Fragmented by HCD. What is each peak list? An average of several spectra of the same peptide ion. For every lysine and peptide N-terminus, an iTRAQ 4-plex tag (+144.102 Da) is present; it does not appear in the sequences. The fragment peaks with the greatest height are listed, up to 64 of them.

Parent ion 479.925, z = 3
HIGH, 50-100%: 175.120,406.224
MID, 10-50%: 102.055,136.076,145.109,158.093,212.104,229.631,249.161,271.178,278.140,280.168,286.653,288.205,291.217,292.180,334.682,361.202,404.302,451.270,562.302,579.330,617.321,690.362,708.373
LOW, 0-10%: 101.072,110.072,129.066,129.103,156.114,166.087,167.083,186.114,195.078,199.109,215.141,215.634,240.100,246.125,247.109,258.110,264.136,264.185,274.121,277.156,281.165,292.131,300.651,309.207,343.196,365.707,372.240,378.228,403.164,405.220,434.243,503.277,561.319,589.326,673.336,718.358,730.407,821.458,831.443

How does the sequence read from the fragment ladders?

Taking the precursor at m/z 479.925 with its charge of 3+, we get a neutral mass of 1436.753 Da.

y ladder from the C-terminus, baseline water + proton = 19.018:
y1 175.120: +156.102 = R
y2 288.205: +113.085 = L/I
y3 451.270: +163.065 = Y
y4 579.330: +128.060 = Q
y5 708.373: +129.043 = E
y6 821.458: +113.085 = L/I
Gap between the last y ion and the whole peptide (MH+): 616.30 = a gap of unknown composition

b series read N-terminus first; origin at a proton (1.007):
b1 292.180: +291.173 = F with the terminal +144.10
b2 406.224: +114.044 = N
b3 503.277: +97.053 = P
b4 617.321: +114.044 = N
b5 730.407: +113.086 = L/I

Sequence matched: FNPNIEQYLR (theoretical mass 1436.753 Da). Caveat: nothing in these steps tells L from I.

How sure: 99%
Labelled peaks: 406.224 b2, 175.120 y1, 579.330 y4, 617.321 b4, 708.373 y5, 212.104 internal NP, 136.076 immonium Y, 451.270 y3, 292.180 b1, 288.205 y2, 271.178 y2-NH3, 690.362 y5-H2O, 145.109 whole tag, 562.302 y4-NH3, 102.055 immonium E, 158.093 y1-NH3, 249.161 internal YL-CO, 240.100 internal EQ-H2O, 821.458 y6, 258.110 internal EQ, 503.277 b3, 561.319 y4-H2O, 434.243 y3-NH3, 101.072 immonium Q, 264.136 internal QY-CO, 589.326 a4, 378.228 a2, 264.185 a1, 277.156 internal YL, 292.131 internal QY, 730.407 b5, 405.220 internal QYL